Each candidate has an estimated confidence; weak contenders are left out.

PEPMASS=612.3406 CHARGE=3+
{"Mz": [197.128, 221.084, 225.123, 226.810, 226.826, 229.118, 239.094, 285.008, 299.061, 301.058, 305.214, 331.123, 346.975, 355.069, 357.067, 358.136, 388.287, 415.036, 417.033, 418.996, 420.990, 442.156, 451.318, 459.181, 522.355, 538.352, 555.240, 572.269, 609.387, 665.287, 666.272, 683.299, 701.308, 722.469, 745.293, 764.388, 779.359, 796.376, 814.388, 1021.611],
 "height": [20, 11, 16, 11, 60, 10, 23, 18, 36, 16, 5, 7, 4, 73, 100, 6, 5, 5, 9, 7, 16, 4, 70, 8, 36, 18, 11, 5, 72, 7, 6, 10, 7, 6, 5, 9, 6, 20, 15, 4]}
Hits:
#1 (ac)-SLTNDQIVEALSAK(tmtpro) (highly likely, 90%)
Calculated monoisotopic mass: 1834.0008 Da
Matched intensity: 38%
Bond coverage: 6 of 13
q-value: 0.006
Protein match: Large ribosomal subunit protein bL12 (rplL, Q6MJ06)
Organism: Bdellovibrio bacteriovorus
Neutral mass: 1834.000 Da
Annotated peaks: 225.123 (b2-H2O), 305.214 (intact tag), 331.123 (internal-TND), 358.136 (internal-NDQ), 451.318 (y1), 459.181 (internal-TNDQ), 522.355 (y2), 555.240 (b5-H2O), 609.387 (y3), 683.299 (b6-H2O), 701.308 (b6), 722.469 (y4), 796.376 (b7-H2O), 814.388 (b7), 1021.611 (y7)

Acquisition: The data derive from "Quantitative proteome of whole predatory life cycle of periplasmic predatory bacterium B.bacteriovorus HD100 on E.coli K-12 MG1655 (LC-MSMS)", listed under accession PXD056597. The origin of the sample is Bdellovibrio bacteriovorus HD100. enzyme=trypsin. The experiment used Orbitrap Fusion Lumos as its mass spectrometer.